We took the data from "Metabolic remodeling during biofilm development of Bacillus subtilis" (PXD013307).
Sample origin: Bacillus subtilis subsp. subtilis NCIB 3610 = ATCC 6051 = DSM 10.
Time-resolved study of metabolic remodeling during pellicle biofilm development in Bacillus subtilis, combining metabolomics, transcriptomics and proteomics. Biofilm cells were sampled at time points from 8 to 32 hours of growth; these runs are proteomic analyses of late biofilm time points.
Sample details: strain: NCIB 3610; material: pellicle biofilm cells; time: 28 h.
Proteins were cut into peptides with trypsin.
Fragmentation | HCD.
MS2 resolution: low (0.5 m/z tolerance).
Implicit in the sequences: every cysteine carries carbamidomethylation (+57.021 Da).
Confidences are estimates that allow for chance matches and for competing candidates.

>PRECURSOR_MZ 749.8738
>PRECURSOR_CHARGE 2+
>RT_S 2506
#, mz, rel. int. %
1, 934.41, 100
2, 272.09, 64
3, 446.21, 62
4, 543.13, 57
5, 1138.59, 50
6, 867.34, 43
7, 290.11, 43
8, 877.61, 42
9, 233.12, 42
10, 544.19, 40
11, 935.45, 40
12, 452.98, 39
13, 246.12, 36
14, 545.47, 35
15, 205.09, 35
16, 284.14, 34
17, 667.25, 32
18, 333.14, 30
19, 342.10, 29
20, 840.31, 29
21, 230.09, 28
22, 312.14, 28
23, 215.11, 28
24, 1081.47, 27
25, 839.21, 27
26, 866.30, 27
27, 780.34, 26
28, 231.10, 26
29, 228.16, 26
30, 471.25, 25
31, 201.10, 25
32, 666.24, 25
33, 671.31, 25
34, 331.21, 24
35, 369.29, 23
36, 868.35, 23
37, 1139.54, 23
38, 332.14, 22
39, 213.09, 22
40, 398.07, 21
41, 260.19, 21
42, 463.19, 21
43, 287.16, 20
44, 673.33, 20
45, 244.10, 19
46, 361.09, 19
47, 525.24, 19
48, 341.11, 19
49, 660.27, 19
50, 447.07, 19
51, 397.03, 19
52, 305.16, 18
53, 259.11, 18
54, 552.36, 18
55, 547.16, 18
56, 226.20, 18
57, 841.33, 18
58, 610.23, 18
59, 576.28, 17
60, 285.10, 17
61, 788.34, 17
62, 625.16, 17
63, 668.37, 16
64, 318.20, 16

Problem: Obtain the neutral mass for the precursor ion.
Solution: By the relation M = (m/z − 1.00728) × 2, M is 1497.733 Da.

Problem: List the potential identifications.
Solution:
- MTGAGFGGCTISIVK: 99%

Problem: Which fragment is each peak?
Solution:
ion	m/z
y2	246.12
y4	446.21
y6	660.27
y8	877.61
y9	934.41
y10	1081.47
y11	1138.59
b2	233.12
b3	290.11
b4	361.09
b9	839.21
y2-H2O	228.16
y3-H2O	341.11
b2-H2O	215.11
b3-H2O	272.09
b6-H2O	547.16
a2	205.09
a4	333.14
y4 isotope	447.07
y9 isotope	935.45
y11 isotope	1139.54

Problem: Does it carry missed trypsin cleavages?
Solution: No site was missed.

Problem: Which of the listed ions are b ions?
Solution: b2, b3, b4 and b9.

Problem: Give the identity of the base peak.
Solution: m/z 934.41 is assigned as y9, that is, the last 9 residues (GGCTISIVK), charge 1+.

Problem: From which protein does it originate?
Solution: Galactokinase (galK, P39574), residues 336 to 350.